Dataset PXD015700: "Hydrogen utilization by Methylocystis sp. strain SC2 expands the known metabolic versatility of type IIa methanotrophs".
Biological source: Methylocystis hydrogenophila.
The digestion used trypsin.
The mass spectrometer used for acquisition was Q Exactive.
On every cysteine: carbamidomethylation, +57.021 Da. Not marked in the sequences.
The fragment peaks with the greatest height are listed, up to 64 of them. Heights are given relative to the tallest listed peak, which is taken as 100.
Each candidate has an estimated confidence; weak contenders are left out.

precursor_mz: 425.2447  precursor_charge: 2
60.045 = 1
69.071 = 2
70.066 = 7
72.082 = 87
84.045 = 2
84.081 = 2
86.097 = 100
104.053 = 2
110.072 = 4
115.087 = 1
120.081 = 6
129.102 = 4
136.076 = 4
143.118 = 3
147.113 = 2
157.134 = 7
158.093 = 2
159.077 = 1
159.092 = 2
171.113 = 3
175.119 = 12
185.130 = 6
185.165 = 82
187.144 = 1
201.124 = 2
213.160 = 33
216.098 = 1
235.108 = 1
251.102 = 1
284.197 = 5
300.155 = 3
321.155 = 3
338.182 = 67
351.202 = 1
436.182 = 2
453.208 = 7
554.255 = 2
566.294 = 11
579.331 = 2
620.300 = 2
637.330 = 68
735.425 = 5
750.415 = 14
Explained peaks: 175.12 [y1 +R], 338.18 [y2 +Y], 453.21 [y3 +D], 566.29 [y4 +L], 637.33 [y5 +A], 750.42 [y6 +L], 213.16 [b2 +VL], 284.20 [b3 +A], 158.09 [y1-NH3], 321.16 [y2-NH3], 436.18 [y3-NH3], 620.30 [y5-NH3], 185.17 [a2], 157.13 [internal-LA-CO], 185.13 [internal-LA], 300.16 [internal-ALD], 72.08 [imm(V)], 86.10 [imm(L/I)], 136.08 [imm(Y)]
Suggested sequence: VLALDYR
Confidence: firm
Mods: none
Elemental formula: C39H64N10O11
Calculated monoisotopic mass: 848.4756 Da
Error: -0.9 ppm
Intensity explained: 90%
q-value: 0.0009
Measured neutral mass: 848.475 Da